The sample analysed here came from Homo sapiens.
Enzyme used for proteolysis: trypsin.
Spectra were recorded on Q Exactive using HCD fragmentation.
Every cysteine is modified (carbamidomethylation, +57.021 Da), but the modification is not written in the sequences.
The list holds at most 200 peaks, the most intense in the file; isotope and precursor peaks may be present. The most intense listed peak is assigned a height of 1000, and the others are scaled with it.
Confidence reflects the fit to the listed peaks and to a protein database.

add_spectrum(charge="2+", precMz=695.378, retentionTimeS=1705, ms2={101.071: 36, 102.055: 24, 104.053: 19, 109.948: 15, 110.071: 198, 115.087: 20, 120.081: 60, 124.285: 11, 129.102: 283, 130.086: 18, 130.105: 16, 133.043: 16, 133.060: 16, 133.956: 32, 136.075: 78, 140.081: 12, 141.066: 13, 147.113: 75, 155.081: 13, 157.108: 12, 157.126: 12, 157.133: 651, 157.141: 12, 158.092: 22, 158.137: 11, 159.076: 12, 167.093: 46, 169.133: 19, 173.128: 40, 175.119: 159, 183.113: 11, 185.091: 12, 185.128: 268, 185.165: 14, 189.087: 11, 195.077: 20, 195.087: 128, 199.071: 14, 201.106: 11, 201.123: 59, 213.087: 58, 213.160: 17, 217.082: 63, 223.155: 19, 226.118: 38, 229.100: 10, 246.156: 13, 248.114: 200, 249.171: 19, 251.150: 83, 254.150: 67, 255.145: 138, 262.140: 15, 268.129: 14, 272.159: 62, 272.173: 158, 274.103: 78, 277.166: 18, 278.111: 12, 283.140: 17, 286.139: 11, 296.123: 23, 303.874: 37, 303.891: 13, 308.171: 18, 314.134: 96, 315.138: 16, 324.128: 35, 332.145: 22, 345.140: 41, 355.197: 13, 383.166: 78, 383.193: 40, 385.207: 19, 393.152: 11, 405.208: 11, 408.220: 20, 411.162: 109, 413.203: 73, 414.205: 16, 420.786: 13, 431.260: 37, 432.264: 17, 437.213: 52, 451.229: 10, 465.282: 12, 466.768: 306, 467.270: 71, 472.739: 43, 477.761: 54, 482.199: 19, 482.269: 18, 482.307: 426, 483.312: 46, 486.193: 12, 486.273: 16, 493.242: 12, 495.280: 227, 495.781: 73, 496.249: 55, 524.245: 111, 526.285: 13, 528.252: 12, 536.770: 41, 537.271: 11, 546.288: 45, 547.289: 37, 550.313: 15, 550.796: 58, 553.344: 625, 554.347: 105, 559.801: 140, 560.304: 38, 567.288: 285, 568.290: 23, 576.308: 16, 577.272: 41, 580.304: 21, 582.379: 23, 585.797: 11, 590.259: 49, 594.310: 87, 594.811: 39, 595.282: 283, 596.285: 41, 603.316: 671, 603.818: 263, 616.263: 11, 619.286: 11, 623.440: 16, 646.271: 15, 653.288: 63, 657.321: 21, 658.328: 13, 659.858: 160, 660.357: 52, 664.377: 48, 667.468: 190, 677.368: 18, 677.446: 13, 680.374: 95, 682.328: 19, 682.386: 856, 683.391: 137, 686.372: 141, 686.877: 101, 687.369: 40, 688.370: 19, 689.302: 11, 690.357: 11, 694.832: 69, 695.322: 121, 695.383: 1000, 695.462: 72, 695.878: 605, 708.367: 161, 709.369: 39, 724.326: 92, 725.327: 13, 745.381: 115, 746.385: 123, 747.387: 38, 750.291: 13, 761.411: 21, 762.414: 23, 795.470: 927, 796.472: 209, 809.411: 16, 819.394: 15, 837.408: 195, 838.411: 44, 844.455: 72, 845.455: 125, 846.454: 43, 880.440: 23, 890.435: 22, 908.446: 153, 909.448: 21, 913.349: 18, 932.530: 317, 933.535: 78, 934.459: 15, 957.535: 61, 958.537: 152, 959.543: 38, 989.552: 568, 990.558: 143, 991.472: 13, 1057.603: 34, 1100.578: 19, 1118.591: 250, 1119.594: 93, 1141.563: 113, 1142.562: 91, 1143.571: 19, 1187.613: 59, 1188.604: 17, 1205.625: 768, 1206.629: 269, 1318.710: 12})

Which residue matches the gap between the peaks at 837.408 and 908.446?
Measured gap 71.038 versus residue mass 71.037: a match to alanine (A).

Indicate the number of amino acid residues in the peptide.
It contains 13 residues.

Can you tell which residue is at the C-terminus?
R (arginine).

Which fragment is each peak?
y1 = 175.119, y2 = 272.173, y4 = 482.307, y5 = 553.344, y6 = 682.386, y7 = 795.470, y8 = 932.530, y8^2 = 466.768, y9 = 989.552, y9^2 = 495.280, y11 = 1205.625, y11^2 = 603.316, y12 = 1318.710, y12^2 = 659.858, b2 = 185.128, b3 = 272.159, b6 = 595.282, b7 = 708.367, b8 = 837.408, b9 = 908.446, b11 = 1118.591, b11^2 = 559.801, y1-H2O = 157.108, y1-NH3 = 158.092, y2-NH3 = 255.145, y4-NH3 = 465.282, y6-H2O = 664.377, y9-H2O^2 = 486.273, y11-H2O = 1187.613, y11-H2O^2 = 594.310, b3-H2O = 254.150, b4-H2O = 383.193, b6-H2O = 577.272, b7-H2O = 690.357, b8-H2O = 819.394, b9-H2O = 890.435, b11-H2O = 1100.578, a2 = 157.133, a6 = 567.288, a7 = 680.374, a8 = 809.411, precursor-H2O^2 = 686.372, int(GH-CO) = 167.093, int(IS-CO) = 173.128, int(IS-H2O) = 183.113, int(SE-CO) = 189.087, int(GH) = 195.087, int(SE-H2O) = 199.071, int(IS) = 201.123, int(SE) = 217.082, int(HL-CO) = 223.155, int(HL) = 251.150, int(SEG) = 274.103, int(GHL) = 308.171, int(EGH) = 324.128, int(SEGH) = 411.162, int(EGHL) = 437.213, int(HLEA) = 451.229, imm E = 102.055, imm H = 110.071, a2 isotope = 158.137, y8^2 isotope = 467.270, y4 isotope = 483.312, y9^2 isotope = 495.781, y5 isotope = 554.347, b11^2 isotope = 560.304, a6 isotope = 568.290, y11-H2O^2 isotope = 594.811, b6 isotope = 596.285, y11^2 isotope = 603.818, y12^2 isotope = 660.357, y6 isotope = 683.391, precursor-H2O^2 isotope = 686.877, b7 isotope = 709.369, y7 isotope = 796.472, b8 isotope = 838.411, b9 isotope = 909.448, y8 isotope = 933.535, y9 isotope = 990.558, b11 isotope = 1119.594, y11 isotope = 1206.629

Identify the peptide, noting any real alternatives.
#1 AISEGHLEAPLPR	confident

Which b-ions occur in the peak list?
b2, b3, b6, b7, b8, b9 and b11.

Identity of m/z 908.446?
What appears at m/z 908.446 is b9, namely the first 9 residues (AISEGHLEA), charge 1+.